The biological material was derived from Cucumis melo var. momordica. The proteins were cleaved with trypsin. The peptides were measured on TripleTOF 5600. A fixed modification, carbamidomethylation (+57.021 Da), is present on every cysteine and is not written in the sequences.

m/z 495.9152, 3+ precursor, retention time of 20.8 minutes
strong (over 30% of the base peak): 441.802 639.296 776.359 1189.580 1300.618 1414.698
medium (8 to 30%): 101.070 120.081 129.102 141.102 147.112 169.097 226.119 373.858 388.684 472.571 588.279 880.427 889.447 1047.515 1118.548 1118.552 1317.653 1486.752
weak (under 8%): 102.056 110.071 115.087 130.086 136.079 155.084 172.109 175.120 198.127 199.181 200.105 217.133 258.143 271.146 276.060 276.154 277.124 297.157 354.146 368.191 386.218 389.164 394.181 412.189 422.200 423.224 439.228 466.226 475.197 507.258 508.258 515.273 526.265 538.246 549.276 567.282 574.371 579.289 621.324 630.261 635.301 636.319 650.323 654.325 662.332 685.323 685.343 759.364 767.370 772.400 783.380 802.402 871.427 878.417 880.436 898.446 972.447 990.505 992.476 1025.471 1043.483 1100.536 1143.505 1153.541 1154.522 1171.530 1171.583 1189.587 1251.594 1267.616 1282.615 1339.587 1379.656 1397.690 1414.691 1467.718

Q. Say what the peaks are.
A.
- y1, 147.112
- y2, 276.154
- y3, 423.224
- y4, 538.246
- y5, 639.296
- y6, 776.359
- y6^2, 388.684
- y7, 889.447
- y8, 990.505
- y9, 1047.515
- y10, 1118.548
- y11, 1189.587
- y12, 1317.653
- y13, 1414.698
- b2, 169.097
- b3, 297.157
- b4, 368.191
- b5, 439.228
- y1-H2O, 129.102
- y1-NH3, 130.086
- y2-H2O, 258.143
- y7-H2O, 871.427
- y10-H2O, 1100.536
- y11-H2O, 1171.583
- y12-NH3, 1300.618
- y12-H2O^2, 650.323
- y13-NH3, 1397.690
- b5-NH3, 422.200
- b7-H2O, 579.289
- b10-NH3^2, 466.226
- a2, 141.102
- internal QA-CO, 172.109
- internal QA, 200.105
- internal PQ, 226.119
- internal PQAAGT, 526.265
- imm Q, 101.070
- imm E, 102.056
- imm H, 110.071
- imm F, 120.081

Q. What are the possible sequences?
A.
  APQAAGTIHTDFEK | confident